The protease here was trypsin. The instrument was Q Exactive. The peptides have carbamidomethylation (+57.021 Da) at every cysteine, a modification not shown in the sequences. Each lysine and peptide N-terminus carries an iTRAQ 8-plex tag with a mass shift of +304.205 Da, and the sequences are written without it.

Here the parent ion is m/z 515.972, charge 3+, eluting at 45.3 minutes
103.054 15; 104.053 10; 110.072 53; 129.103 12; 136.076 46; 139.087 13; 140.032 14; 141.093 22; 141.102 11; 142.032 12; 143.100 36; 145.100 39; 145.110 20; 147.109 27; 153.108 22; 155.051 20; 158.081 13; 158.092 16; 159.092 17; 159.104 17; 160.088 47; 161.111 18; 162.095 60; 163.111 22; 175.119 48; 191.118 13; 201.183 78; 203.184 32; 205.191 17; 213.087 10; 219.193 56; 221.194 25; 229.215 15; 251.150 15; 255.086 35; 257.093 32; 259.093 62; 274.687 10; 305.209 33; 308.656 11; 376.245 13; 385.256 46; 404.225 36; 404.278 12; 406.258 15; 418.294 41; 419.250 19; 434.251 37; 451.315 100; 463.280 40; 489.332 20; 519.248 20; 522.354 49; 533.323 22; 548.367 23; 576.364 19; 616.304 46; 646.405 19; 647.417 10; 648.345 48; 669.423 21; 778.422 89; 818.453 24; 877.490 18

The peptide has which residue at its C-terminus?
Lysine (K)

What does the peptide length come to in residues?
The peptide is 9 residues long.

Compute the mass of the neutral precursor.
A neutral mass of 1544.894 Da follows from (m/z − 1.00728) × 3.

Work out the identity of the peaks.
b1+ = 406.26; y1+ = 451.32; b2+ = 463.28; y2+ = 522.35; a3+ = 548.37; b3+ = 576.36; y3+ = 669.42; b5+ = 778.42; b6+ = 877.49

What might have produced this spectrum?
1) TGISDVFAK (99%)

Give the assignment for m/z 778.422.
m/z: 778.422 | Ion: b5+ | Description: the first 5 residues (TGISD), charge 1+

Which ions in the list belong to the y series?
y1, y2 and y3.

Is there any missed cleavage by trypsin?
It has none.

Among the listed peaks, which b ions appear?
b1, b2, b3, b5 and b6.